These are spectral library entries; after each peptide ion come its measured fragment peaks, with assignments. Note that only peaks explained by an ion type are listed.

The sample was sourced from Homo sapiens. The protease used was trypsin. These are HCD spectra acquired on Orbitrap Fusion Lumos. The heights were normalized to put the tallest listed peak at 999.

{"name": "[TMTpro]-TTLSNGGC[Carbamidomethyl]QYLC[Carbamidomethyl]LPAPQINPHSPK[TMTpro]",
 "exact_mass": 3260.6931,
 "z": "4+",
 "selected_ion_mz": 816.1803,
 "peakList": {"136.076": [214, "imm. Y"],"226.119": [225, "PQ internal"],"246.127": [148, "LC[Carbamidomethyl]-CO internal"],"274.122": [160, "LC[Carbamidomethyl] internal"],"289.097": [203, "C[Carbamidomethyl]Q internal"],"339.203": [199, "PQI internal"],"386.736": [78, "y_4++"],"394.208": [100, "PAPQ internal"],"406.262": [116, "b_1+"],"437.186": [76, "YLC[Carbamidomethyl] internal"],"451.320": [180, "y_1+"],"453.246": [175, "PQIN internal"],"507.311": [112, "b_2+"],"548.373": [685, "y_2+"],"620.394": [480, "b_3+"],"621.335": [125, "PAPQIN internal"],"635.405": [352, "y_3+"],"652.874": [75, "y_9-NH3++"],"661.381": [787, "y_9++"],"696.900": [72, "y_10++"],"697.401": [80, "y_10++ isotope"],"707.426": [292, "b_4+"],"745.426": [863, "y_11++"],"745.928": [999, "y_11++ isotope"],"772.464": [216, "y_4+"],"801.968": [147, "y_12++"],"802.470": [207, "y_12++ isotope"],"821.469": [269, "b_5+"],"869.517": [640, "y_5+"],"878.491": [158, "b_6+"],"881.984": [103, "y_13++"],"882.485": [165, "y_13++ isotope"],"918.486": [100, "b_7-NH3+"],"935.512": [427, "b_7+"],"938.526": [70, "y_14++"],"939.027": [91, "y_14++ isotope"],"983.559": [120, "y_6+"],"1095.542": [239, "b_8+"],"1223.600": [266, "b_9+"],"1321.754": [123, "y_9+"],"1386.663": [100, "b_10+"],"1387.667": [100, "b_10+ isotope"],"1489.843": [86, "y_11+"]}}
P(correct): 99%